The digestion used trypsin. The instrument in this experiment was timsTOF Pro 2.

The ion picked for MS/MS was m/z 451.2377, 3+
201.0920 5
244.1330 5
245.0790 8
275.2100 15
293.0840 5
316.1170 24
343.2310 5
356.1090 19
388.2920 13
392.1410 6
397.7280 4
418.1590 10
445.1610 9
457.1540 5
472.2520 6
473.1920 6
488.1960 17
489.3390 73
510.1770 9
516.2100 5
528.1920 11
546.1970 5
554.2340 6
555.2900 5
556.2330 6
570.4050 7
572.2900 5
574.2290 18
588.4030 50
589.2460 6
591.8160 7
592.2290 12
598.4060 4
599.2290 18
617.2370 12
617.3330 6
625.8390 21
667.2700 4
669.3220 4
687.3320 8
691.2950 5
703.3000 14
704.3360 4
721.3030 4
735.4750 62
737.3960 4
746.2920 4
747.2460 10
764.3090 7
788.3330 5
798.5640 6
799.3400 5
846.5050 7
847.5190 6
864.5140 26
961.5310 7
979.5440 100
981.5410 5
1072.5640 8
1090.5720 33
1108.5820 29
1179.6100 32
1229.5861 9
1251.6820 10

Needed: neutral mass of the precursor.
By the relation M = (m/z − 1.00728) × 3, M is 1350.691 Da.

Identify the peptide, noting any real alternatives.
1. TAAEN(deam)EFVTLKK [secure]

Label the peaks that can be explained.
244.13: b(3)
275.21: y(2)
343.23: TLK internal
388.29: y(3)
488.20: b(5)
489.34: y(4)
570.41: y(5)-H2O
588.40: y(5)
589.25: a(6)
599.23: b(6)-H2O
617.24: b(6)
617.33: y(11)-NH3++
625.84: y(11)++
735.48: y(6)
746.29: b(7)-H2O
764.31: b(7)
846.51: y(7)-H2O
864.51: y(7)
961.53: y(8)-H2O
979.54: y(8)
1090.57: y(9)-H2O
1108.58: y(9)
1179.61: y(10)